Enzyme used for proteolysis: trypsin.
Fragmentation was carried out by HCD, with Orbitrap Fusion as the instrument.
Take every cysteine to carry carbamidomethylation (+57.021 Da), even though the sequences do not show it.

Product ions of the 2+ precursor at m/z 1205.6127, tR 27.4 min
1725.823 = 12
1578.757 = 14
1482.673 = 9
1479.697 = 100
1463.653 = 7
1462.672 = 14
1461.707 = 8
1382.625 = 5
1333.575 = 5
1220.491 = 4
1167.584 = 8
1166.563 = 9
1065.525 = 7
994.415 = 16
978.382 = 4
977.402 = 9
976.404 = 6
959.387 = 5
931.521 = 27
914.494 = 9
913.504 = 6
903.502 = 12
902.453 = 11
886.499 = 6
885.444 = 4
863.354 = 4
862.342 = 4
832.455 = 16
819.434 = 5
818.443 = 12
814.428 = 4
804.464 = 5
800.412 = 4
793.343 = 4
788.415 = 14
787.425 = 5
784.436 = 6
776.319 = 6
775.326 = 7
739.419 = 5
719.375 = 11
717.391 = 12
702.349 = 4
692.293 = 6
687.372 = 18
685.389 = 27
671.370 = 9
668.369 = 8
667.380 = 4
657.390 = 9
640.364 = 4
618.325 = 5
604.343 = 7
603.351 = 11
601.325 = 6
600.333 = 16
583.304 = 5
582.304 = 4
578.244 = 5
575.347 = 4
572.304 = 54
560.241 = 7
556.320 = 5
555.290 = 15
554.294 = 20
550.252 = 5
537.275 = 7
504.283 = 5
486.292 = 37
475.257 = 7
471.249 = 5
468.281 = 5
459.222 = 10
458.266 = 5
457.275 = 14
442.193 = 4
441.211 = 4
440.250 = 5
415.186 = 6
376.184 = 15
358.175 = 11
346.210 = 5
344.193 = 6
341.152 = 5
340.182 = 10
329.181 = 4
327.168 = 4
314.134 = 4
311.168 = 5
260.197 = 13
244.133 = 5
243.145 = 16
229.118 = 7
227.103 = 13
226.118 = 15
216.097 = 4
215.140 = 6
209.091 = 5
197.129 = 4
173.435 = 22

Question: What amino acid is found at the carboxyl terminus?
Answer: Lysine (K).

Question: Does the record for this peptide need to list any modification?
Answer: No modifications to list.

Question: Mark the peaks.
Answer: y2 +LK at 260.197; y4 +PE at 486.292; y5 +N at 600.333; y6 +S at 687.372; y7 +T at 788.415; y8 +N at 902.453; y9 +Y at 1065.525; y10 +T at 1166.563; y12 +SE at 1382.625; y13 +P at 1479.697; y14 +V at 1578.757; y15 +F at 1725.823; b2 +LT at 215.140; b3 +N at 329.181; b4 +K at 457.275; b5 +D at 572.304; b6 +I at 685.389; b7 +F at 832.455; b8 +V at 931.521; y4-H2O at 468.281; y5-NH3 at 583.304; y8-NH3 at 885.444; y13-H2O at 1461.707; y13-NH3 at 1462.672; b2-H2O at 197.129; b3-H2O at 311.168; b4-NH3 at 440.250; b5-H2O at 554.294; b6-H2O at 667.380; b6-NH3 at 668.369; b8-H2O at 913.504; b8-NH3 at 914.494; a6 at 657.390; a7 at 804.464; internal PE-H2O at 209.091; internal TN at 216.097; internal PE at 227.103; internal DI at 229.118; internal NK at 243.145; internal PSE at 314.134; internal TNK at 344.193; internal DIF at 376.184; internal TNKD at 459.222; internal DIFV at 475.257; internal KDIF at 504.283; internal PSETY at 578.244

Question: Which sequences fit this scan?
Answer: LTNKDIFVPSETYNTSNPELK
ID confidence: firm
Alternatives: -